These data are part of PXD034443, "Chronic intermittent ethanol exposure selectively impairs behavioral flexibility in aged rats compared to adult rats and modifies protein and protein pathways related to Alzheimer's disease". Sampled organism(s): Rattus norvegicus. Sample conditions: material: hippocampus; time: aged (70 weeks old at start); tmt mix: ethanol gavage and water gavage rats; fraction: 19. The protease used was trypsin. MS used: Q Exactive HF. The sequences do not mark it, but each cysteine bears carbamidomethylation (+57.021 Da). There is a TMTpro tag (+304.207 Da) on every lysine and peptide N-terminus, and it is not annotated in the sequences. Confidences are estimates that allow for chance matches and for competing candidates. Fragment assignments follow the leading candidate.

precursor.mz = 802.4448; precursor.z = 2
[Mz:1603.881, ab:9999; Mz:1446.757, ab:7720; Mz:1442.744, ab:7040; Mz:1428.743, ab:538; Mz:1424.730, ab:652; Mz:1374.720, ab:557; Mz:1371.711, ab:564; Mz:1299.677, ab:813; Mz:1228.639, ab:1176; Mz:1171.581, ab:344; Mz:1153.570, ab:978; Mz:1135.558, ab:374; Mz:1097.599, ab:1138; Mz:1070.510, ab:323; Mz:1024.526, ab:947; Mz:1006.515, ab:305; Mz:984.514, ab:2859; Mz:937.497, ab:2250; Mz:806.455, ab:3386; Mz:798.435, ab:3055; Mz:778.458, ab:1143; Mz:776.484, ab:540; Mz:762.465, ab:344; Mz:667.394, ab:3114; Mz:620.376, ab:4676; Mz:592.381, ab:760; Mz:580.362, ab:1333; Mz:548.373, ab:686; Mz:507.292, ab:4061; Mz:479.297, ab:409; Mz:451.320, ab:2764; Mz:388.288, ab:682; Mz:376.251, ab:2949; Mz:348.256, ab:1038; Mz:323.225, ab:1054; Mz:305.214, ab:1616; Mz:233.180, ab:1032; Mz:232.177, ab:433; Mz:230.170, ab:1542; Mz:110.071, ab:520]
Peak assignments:
* 451.320 = y1 +K
* 580.362 = y2 +E
* 667.394 = y3 +S
* 798.435 = y4 +M
* 984.514 = y5 +W
* 1097.599 = y6 +L
* 1228.639 = y7 +M
* 376.251 = b1 +A
* 507.292 = b2 +M
* 620.376 = b3 +L
* 806.455 = b4 +W
* 937.497 = b5 +M
* 1024.526 = b6 +S
* 1153.570 = b7 +E
* 1006.515 = b6-H2O
* 1135.558 = b7-H2O
* 348.256 = a1
* 479.297 = a2
* 592.381 = a3
* 778.458 = a4
* 1603.881 = p
* 305.214 = tag ion
Top candidate: AMLWMSEK (secure)
Chemical formula: C60[13C]14H120N12[15N]4O18S2; Precursor mass error: -0.5 ppm; Intensity explained: 66%; Bond coverage: 7 of 7; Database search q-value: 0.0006; From protein: ATP-dependent 6-phosphofructokinase, liver type (Pfkl, P30835); Precursor neutral mass: 1602.875 Da; Residues the ladder does not order: none